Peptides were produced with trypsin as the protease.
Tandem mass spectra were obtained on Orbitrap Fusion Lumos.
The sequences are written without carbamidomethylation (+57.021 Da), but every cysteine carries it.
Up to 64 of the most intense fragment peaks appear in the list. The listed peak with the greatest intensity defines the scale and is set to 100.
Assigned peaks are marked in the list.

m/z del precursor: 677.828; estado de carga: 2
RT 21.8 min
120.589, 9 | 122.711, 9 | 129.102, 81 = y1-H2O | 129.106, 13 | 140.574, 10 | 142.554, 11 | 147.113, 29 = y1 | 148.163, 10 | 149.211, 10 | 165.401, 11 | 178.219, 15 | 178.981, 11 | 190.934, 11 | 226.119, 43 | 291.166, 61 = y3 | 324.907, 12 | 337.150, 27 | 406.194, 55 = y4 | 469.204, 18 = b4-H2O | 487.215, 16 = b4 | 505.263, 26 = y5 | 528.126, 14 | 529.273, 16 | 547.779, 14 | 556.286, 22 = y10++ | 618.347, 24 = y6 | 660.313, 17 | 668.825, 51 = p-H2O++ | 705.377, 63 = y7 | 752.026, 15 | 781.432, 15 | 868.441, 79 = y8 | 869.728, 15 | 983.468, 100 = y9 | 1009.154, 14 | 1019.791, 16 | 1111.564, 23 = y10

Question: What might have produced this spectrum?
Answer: ENKDYSIVDGSK
Chance of being right: 0.99

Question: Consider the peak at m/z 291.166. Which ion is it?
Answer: You are looking at y3 at m/z 291.166, which corresponds to the last 3 residues (GSK), charge 1+.

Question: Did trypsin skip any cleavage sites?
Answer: It contains 1, located after K3.

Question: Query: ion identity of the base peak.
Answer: m/z 983.468, ion y9, the last 9 residues (DYSIVDGSK), charge 1+.

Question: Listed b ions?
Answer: b4.